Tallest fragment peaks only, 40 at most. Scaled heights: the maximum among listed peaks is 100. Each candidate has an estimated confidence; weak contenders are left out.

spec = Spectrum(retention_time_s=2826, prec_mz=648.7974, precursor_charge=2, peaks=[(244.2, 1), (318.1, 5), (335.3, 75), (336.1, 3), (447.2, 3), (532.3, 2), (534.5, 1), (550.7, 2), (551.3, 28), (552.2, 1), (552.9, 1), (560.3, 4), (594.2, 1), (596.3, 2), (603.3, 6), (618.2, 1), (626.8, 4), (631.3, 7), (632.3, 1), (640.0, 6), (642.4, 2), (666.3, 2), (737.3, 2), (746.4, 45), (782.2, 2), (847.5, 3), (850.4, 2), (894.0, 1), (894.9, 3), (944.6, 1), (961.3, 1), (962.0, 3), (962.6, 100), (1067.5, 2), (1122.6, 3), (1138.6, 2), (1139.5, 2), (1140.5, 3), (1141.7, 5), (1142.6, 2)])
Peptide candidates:
#1 [TMT6plex]-GC[Carbamidomethyl]LADTDC[Carbamidomethyl]R, very strong
Mass error: +0.1 ppm | Matched intensity: 84% | Protein: Glutamate--cysteine ligase (PAPYR_11496, A0ABQ8U3N8) | Location: 308-316 | Taxon: Paratrimastix pyriformis | Measured neutral mass: 1295.580 Da | Stretches of unproven order: G1-C2
Assigned peaks: [(962.6, "b(7)"), (335.3, "y(2)"), (746.4, "b(5)"), (551.3, "y(4)"), (631.3, "b(4)"), (640.0, "p-H2O++"), (603.3, "a(4)"), (318.1, "y(2)-NH3"), (560.3, "b(3)"), (847.5, "b(6)"), (1122.6, "b(8)"), (447.2, "b(2)"), (632.3, "b(4) isotope"), (552.2, "y(4) isotope")]

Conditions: Sample origin: Paratrimastix pyriformis. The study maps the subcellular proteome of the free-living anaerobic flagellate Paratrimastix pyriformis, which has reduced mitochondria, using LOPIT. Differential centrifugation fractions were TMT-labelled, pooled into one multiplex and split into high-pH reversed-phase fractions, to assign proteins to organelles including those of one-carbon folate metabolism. Experimental condition: material: cells; tmt channels: differential centrifugation subcellular fractions (LOPIT). Cleavage enzyme: trypsin. Instrument and fragmentation method: Orbitrap Fusion, CID. Expect fragment mass errors of up to 0.5 m/z.